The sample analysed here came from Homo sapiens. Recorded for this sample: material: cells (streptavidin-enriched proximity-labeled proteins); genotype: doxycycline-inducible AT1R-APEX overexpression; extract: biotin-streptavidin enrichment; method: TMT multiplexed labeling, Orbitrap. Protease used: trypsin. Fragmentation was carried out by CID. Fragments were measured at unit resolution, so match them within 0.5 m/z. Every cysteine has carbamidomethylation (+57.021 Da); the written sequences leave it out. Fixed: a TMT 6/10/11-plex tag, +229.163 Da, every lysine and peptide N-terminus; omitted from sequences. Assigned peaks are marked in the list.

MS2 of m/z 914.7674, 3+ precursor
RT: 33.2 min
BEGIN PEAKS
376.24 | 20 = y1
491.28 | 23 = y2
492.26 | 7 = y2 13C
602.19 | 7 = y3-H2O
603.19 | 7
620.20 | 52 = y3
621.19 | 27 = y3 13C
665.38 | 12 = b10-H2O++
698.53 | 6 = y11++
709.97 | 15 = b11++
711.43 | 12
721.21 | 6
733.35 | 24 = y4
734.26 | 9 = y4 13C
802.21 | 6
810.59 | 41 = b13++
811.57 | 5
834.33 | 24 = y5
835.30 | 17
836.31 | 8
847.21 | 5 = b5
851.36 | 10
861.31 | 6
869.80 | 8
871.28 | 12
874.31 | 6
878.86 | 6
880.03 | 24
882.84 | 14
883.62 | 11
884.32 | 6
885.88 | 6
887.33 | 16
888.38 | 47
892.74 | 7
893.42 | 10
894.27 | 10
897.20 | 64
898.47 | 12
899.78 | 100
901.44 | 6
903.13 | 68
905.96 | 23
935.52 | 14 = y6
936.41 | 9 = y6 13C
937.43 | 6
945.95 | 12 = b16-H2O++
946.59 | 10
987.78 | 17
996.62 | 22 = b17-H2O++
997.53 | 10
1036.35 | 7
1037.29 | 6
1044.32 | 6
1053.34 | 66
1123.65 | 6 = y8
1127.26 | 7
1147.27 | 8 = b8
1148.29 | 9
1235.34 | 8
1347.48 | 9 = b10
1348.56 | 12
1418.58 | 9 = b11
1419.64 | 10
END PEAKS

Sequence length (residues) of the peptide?
21 residues long.

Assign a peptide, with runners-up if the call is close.
DEDEENDASLANSSTTTLEDK
Probability correct: 0.99
Alternatives: none

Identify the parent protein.
Protein PRRC2B (PRRC2B, Q5JSZ5), residues 986 to 1006.

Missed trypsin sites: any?
None present.

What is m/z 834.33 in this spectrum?
The peak at m/z 834.33 belongs to y5, i.e. the last 5 residues (TLEDK), charge 1+.

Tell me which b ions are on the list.
b5, b8, b10, b11 and b13.